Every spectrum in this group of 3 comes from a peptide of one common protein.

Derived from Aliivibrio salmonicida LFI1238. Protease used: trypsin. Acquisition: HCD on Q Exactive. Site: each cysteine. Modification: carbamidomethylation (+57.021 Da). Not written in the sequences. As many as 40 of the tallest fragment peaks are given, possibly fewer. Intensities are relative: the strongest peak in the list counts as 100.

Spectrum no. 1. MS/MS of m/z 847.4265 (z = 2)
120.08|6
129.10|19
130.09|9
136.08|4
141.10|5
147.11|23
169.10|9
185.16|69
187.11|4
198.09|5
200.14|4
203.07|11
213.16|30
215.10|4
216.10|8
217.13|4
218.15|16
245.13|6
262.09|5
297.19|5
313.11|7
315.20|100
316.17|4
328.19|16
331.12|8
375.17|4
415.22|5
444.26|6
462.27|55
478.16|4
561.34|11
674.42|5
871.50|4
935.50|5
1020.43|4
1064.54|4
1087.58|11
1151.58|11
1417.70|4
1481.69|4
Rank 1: LVDSQSENM[Oxidation]IVFPAK
Certainty: secure
Peak identities: 147.11 y(1), 218.15 y(2), 315.20 y(3), 462.27 y(4), 561.34 y(5), 674.42 y(6), 935.50 y(8), 1064.54 y(9), 1151.58 y(10), 1481.69 y(13), 213.16 b(2), 328.19 b(3), 415.22 b(4), 1020.43 b(9), 129.10 y(1)-H2O, 130.09 y(1)-NH3, 200.14 y(2)-H2O, 297.19 y(3)-H2O, 444.26 y(4)-H2O, 871.50 y(8)-CH4SO, 1087.58 y(10)-CH4SO, 1417.70 y(13)-CH4SO, 185.16 a(2), 141.10 internal PA-CO, 169.10 internal PA, 187.11 internal VD-CO, 198.09 internal SQ-H2O, 203.07 internal DS, 215.10 internal VD, 216.10 internal SQ, 217.13 internal FP-CO, 245.13 internal FP, 262.09 internal NM[Oxidation], 313.11 internal DSQ-H2O, 316.17 internal FPA, 331.12 internal DSQ, 375.17 internal NM[Oxidation]I, 478.16 internal SENM[Oxidation], 120.08 immonium F

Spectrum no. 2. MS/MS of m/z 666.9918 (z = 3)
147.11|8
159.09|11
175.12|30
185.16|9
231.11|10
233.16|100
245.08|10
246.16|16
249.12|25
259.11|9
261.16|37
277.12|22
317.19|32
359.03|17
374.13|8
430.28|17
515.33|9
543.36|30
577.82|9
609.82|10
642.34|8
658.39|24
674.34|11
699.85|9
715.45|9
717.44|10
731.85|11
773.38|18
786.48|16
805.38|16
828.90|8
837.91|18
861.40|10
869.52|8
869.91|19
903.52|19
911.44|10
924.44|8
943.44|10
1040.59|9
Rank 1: IFEFDENGNM[Oxidation]KDLLAAR
Certainty: secure
Peak identities: 175.12 y(1), 246.16 y(2), 317.19 y(3), 430.28 y(4), 543.36 y(5), 658.39 y(6), 786.48 y(7), 609.82 y(11) 2+, 674.34 y(12) 2+, 731.85 y(13) 2+, 805.38 y(14) 2+, 869.91 y(15) 2+, 943.44 y(16) 2+, 261.16 b(2), 869.52 y(8)-CH4SO, 1040.59 y(10)-CH4SO, 577.82 y(11)-CH4SO 2+, 642.34 y(12)-CH4SO 2+, 699.85 y(13)-CH4SO 2+, 773.38 y(14)-CH4SO 2+, 837.91 y(15)-CH4SO 2+, 861.40 y(15)-NH3 2+, 911.44 y(16)-CH4SO 2+, 233.16 a(2), 245.08 internal DE, 249.12 internal FE-CO, 259.11 internal FE-H2O, 277.12 internal FE

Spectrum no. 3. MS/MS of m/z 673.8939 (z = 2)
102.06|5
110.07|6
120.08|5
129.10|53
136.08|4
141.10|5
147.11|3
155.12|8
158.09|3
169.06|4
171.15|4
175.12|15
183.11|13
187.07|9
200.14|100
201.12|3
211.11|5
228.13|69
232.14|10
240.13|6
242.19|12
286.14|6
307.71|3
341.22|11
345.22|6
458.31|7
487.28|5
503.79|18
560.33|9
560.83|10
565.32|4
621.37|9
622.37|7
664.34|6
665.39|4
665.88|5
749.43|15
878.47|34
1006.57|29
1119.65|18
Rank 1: NIIKEQYLLGR
Certainty: secure
Peak identities: 175.12 y(1), 232.14 y(2), 345.22 y(3), 458.31 y(4), 621.37 y(5), 749.43 y(6), 878.47 y(7), 1006.57 y(8), 503.79 y(8) 2+, 1119.65 y(9), 560.33 y(9) 2+, 228.13 b(2), 341.22 b(3), 158.09 y(1)-NH3, 211.11 b(2)-NH3, 200.14 a(2), 665.39 parent-NH3 2+, 242.19 internal IK, 102.06 immonium E, 136.08 immonium Y, 560.83 y(9) 2+ isotope, 665.88 parent-NH3 2+ isotope

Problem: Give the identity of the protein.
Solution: Thiol:disulfide interchange protein (dsbC, B6EMW9).

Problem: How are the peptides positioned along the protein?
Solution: IFEFDENGNMKDLLAAR (95-111), LVDSQSENMIVFPAK (115-129), NIIKEQYLLGR (215-225).

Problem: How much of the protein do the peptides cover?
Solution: Out of 258 residues, 43; that is 17%.